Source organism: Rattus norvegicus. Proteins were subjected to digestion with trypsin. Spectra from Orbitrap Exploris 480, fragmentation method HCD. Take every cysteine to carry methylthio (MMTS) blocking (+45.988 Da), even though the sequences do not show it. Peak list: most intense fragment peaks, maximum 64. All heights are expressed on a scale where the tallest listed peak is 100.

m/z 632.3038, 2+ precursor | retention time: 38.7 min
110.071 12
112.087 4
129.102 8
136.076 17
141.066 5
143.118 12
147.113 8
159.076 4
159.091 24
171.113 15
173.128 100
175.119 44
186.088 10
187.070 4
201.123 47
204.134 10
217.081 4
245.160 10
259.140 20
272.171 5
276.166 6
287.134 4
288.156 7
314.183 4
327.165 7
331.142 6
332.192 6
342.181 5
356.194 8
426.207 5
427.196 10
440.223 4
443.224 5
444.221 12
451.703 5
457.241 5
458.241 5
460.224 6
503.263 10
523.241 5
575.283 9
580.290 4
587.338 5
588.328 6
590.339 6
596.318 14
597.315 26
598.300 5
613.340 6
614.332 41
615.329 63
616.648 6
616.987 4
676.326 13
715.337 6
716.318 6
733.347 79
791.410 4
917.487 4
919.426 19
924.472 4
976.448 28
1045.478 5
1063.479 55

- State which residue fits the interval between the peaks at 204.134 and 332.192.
  Observed 128.058, residue mass 128.059, matched to glutamine (Q).

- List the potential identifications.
  1. SLSGWGTDQQGK - secure

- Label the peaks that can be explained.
  - y1-18, 129.102
- int GT-18, 141.066
- y1, 147.113
- int GT, 159.076
- W immonium, 159.091
- a2, 173.128
- int QG, 186.088
- b2, 201.123
- y2, 204.134
- int TD, 217.081
- b3, 288.156
- y3-18, 314.183
- b4-18, 327.165
- int SGW, 331.142
- y3, 332.192
- y4-17, 443.224
- int LSGW, 444.221
- y8-17(2+), 451.703
- y10-18(2+), 523.241
- y5, 575.283
- y6, 676.326
- y7-18, 715.337
- y7-17, 716.318
- y7, 733.347
- y8, 919.426
- y9, 976.448
- y10-18, 1045.478
- y10, 1063.479

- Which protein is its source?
  Poly (ADP-ribose) polymerase family, member 9 (Parp9, A0A8I6AD67), residues 693 to 704.

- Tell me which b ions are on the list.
  b2 and b3.

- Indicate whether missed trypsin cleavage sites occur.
  No site was missed.